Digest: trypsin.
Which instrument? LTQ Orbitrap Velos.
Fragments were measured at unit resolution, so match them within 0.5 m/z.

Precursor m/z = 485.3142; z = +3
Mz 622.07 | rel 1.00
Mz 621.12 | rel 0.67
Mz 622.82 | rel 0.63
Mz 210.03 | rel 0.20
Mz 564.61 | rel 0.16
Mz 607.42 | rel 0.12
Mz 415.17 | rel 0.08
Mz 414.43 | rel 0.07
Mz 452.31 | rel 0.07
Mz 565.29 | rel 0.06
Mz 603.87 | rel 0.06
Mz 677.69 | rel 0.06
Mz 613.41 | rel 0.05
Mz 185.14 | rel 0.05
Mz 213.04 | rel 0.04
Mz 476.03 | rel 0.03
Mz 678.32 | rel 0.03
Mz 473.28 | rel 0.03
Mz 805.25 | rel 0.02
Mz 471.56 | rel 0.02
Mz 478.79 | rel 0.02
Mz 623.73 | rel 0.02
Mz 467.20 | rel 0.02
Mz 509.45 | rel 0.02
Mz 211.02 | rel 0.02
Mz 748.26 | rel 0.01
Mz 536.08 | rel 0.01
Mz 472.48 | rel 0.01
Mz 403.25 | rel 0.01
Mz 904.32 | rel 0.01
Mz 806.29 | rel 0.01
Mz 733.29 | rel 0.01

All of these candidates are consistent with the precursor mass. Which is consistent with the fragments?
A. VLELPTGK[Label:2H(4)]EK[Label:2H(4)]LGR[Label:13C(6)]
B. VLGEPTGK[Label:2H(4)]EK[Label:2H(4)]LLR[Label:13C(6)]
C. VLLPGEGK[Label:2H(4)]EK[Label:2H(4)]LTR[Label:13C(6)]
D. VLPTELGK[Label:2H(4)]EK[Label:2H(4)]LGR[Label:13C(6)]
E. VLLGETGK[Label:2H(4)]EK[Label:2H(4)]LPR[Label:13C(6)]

E, which is VLLGETGK[Label:2H(4)]EK[Label:2H(4)]LPR[Label:13C(6)]. Matched b and y fragment ions: 3 for A, 3 for B, 4 for C, 3 for D and 7 for E.

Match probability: 99%
Marked peaks: y11++ (621.12), y10++ (564.61), y12+++ (452.31), b6+ (613.41), a2+ (185.14), b2+ (213.04), y12++ (678.32)